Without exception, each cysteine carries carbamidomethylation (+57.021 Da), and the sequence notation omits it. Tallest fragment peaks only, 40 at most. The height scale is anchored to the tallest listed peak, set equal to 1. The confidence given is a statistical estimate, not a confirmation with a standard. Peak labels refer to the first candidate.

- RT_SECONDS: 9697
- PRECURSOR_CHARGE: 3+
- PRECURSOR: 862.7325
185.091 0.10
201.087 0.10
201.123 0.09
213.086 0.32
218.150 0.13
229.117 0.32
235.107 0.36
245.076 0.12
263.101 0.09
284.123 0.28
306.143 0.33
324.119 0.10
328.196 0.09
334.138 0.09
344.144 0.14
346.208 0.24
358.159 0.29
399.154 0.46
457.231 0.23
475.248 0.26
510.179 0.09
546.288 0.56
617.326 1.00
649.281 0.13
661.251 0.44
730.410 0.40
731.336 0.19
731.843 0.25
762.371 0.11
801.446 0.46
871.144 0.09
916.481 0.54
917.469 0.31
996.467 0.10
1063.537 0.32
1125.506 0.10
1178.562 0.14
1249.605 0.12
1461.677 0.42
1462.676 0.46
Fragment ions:
617.33  y6+
546.29  y5+
916.48  y9+
1462.68  y14+ 13C
399.15  PDAD internal
801.45  y8+
1461.68  y14+
730.41  y7+
235.11  YA internal
306.14  YAA internal
229.12  b2+
1063.54  y10+
213.09  PD internal
358.16  b3+
284.12  PDA internal
475.25  y4+
731.84  y14++ 13C
346.21  y3+
457.23  b4+
731.34  y14++
1178.56  y11+
344.14  DEV internal
218.15  y2+
245.08  DE internal
1249.61  y12+
762.37  b7+
996.47  b9+
185.09  PD-CO internal
201.09  AE internal
1125.51  b10+
263.10  DF internal
328.20  y3-H2O+
334.14  ADF internal
201.12  a2+
Peptide call: LDEVYAAYAEPDADFDALAAEQAK 99%
Modifications: none; Calculated monoisotopic mass: 2585.1809 Da; Share of listed intensity explained: 89%; Protein's organism: Pseudomonas aeruginosa; Order not fixed by the main ion series: L1-D2, Y5-A7, Y8-A9, P11-D12, A23-K24

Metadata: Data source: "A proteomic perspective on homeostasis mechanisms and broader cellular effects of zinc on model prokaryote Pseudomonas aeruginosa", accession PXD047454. Organism of origin: Pseudomonas aeruginosa PAO1. Cell pellets lysed in HEPES/SDS, benzonase, DTT/iodoacetamide, magnetic bead (SP3-like) clean-up, trypsin digestion; C18 nanoLC 240-min gradient on Q Exactive, DDA top10 and DIA 24 m/z windows. Sample details: material: cells; medium: M9 minimal medium; time: 16 h (mid-log phase). The digestion used trypsin. The instrument used was Q Exactive.